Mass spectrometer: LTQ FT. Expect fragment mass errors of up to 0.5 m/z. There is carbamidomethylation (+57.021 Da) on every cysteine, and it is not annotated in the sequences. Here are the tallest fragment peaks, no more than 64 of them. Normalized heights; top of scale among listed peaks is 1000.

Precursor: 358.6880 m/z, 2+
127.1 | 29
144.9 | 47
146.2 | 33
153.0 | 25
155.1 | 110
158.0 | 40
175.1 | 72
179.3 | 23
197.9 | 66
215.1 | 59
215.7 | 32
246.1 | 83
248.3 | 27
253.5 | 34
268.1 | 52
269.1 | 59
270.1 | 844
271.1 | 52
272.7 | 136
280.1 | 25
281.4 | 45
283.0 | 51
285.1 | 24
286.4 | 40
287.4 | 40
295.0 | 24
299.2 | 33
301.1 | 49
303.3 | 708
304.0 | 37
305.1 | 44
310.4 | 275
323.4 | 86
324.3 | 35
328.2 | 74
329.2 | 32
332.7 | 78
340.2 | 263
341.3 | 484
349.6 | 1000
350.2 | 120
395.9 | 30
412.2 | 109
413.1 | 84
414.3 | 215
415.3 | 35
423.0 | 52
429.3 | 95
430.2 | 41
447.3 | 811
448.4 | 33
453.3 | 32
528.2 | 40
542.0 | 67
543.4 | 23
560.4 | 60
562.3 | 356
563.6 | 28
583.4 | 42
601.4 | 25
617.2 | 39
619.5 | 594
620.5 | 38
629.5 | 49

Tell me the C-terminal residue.
R, arginine.

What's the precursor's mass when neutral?
715.361 Da = 2 × (m/z − 1.00728).

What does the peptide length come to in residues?
7 amino acid residues.

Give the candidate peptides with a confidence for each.
DGPK(ox)GAR - 99%

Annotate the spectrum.
- 155.1: b2-H2O
- 175.1: y1
- 246.1: y2
- 270.1: b3
- 272.7: y5²⁺
- 285.1: y3-H2O
- 303.3: y3
- 349.6: precursor-H2O²⁺
- 414.3: b4
- 415.3: b4 iso1
- 429.3: y4-H2O
- 447.3: y4
- 448.4: y4 iso1
- 601.4: y6

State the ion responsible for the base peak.
At m/z 349.6 the ion is precursor-H2O²⁺, which denotes the whole peptide after loss of water.

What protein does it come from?
Collagen alpha-1(II) chain (COL2A1, P02458), residues 926 to 932.

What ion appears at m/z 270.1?
m/z 270.1 is identified as b3, representing the first 3 residues (DGP), charge 1+.